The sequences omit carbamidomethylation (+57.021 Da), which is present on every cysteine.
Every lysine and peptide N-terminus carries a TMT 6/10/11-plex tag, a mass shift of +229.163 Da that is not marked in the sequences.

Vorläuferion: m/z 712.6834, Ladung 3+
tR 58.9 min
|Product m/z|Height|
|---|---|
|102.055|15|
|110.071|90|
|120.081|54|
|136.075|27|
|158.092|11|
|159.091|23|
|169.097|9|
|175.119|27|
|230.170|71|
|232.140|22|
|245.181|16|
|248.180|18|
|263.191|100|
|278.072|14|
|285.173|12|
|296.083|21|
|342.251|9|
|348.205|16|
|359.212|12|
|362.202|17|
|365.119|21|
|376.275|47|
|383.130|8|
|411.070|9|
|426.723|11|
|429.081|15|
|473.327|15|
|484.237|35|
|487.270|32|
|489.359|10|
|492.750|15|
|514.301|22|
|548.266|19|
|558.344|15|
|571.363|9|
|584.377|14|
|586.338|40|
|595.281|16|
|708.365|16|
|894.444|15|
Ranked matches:
1) EQVHEDQFWLSFEGR: 99%
PTMs: only the fixed ones; Formula: C94[13C]4H139N24[15N]O29; Theoretical neutral mass: 2135.0275 Da; Error: +0.4 ppm; Intensity explained: 56%; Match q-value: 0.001; Neutral mass: 2135.028 Da; Residues the ladder does not order: S11-E13
Fragment ions: 102.055 is Imm-E, 110.071 is Imm-H, 120.081 is Imm-F, 158.092 is y1-NH3, 159.091 is Imm-W, 175.119 is y1, 230.170 is whole tag, 232.140 is y2, 359.212 is b1, 362.202 is b4++, 426.723 is b5++, 484.237 is b6++, 487.270 is b2, 548.266 is b7++, 558.344 is a3, 586.338 is b3, 595.281 is y5, 708.365 is y6, 894.444 is y7

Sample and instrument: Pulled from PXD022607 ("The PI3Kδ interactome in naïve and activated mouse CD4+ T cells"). Sample origin: Mus musculus. Sample conditions: material: CD4+ T cell blasts; extract: streptavidin affinity purification; mixed: p110δ-AviTag vs control pull-down, unstimulated vs TCR-stimulated. Digestion enzyme: trypsin. Precursors were fragmented using HCD; instrument: Q Exactive Plus.